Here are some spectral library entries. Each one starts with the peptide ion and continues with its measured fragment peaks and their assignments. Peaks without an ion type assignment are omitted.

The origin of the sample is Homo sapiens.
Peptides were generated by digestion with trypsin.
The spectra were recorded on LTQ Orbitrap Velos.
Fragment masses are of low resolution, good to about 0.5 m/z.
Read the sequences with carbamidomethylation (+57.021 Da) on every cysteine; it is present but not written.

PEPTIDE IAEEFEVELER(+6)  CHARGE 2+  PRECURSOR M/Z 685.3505
```
310.14 = 0.12 y2
314.11 = 0.14 b3
423.22 = 0.28 y3
425.21 = 0.09 b4-18
443.19 = 0.21 b4
552.27 = 0.57 y4
593.28 = 0.23 y9^2
651.36 = 0.51 y5
676.31 = 1.00 parent-18^2
780.35 = 0.52 y6
790.28 = 0.14 a7
927.41 = 0.63 y7
947.34 = 0.19 b8
1056.42 = 0.30 y8
1060.42 = 0.12 b9
1185.46 = 0.36 y9
1189.43 = 0.11 b10
1256.44 = 0.09 y10
```
Confidence: confident

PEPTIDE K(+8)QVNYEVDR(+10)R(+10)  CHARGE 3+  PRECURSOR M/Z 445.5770
```
176.00 = 0.27 y2^2
185.13 = 0.10 y1
247.13 = 0.04 b2-18
283.19 = 0.09 y4^2
351.26 = 0.09 y2
352.36 = 0.02 y2+i
439.49 = 0.54 parent-18^3
486.43 = 0.05 y7^2
535.89 = 0.42 y8^2
548.25 = 0.04 y4-17
591.07 = 0.22 y9-18^2
599.89 = 1.00 y9^2
677.28 = 0.31 y5-17
678.28 = 0.10 y5-17+i
770.35 = 0.01 b6
966.43 = 0.05 b8-18
984.44 = 0.05 b8
985.46 = 0.03 b8+i
```
Confidence: confident

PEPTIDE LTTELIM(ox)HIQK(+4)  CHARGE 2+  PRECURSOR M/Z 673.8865
```
261.16 = 0.05 y2-18
262.16 = 0.07 y2-17
279.23 = 0.06 y2
298.15 = 0.07 b3-18
392.27 = 0.11 y3
427.24 = 0.09 b4-18
445.21 = 0.11 b4
529.35 = 0.25 y4
540.34 = 0.14 b5-18
558.32 = 0.25 b5
566.89 = 1.00 y9^2
664.59 = 0.70 parent-18^2
789.44 = 0.49 y6
790.45 = 0.16 y6+i
902.50 = 0.30 y7
903.47 = 0.17 y7+i
955.45 = 0.11 b8
1031.51 = 0.11 y8
1032.48 = 0.06 y8+i
1068.52 = 0.26 b9
1069.51 = 0.14 b9+i
1132.57 = 0.19 y9
1133.52 = 0.15 y9+i
1196.56 = 0.20 b10
1197.56 = 0.13 b10+i
```
Confidence: confident